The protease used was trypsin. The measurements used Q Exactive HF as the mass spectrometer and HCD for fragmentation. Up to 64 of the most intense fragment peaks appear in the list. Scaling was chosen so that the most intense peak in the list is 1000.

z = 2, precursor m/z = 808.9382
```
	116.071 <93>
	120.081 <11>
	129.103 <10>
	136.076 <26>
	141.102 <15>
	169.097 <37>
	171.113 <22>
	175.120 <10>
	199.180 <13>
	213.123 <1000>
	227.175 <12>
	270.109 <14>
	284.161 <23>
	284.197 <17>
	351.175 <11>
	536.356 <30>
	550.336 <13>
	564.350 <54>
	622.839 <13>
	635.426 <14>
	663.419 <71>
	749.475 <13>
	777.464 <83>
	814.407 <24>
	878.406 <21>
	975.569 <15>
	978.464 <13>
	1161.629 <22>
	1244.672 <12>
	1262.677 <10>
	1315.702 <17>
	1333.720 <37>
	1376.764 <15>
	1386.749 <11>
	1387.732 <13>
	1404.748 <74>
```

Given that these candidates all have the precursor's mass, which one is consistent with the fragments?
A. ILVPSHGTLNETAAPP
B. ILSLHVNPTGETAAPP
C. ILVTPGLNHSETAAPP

It is B, ILSLHVNPTGETAAPP. Tally of matched b and y ions: 8 for A, 12 for B and 8 for C.

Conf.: confident, 99%
Annotated peaks: 116.071 is y1; 141.102 is AP-CO internal; 169.097 is AP internal; 199.180 is a2; 213.123 is y2; 227.175 is b2; 284.161 is y3; 351.175 is HVN internal; 536.356 is a5; 564.350 is b5; 622.839 is b12-H2O²⁺; 635.426 is a6; 663.419 is b6; 777.464 is b7; 975.569 is b9; 1161.629 is b11; 1244.672 is b12-H2O; 1262.677 is b12; 1315.702 is b13-H2O; 1333.720 is b13; 1376.764 is a14; 1386.749 is b14-H2O; 1387.732 is b14-NH3; 1404.748 is b14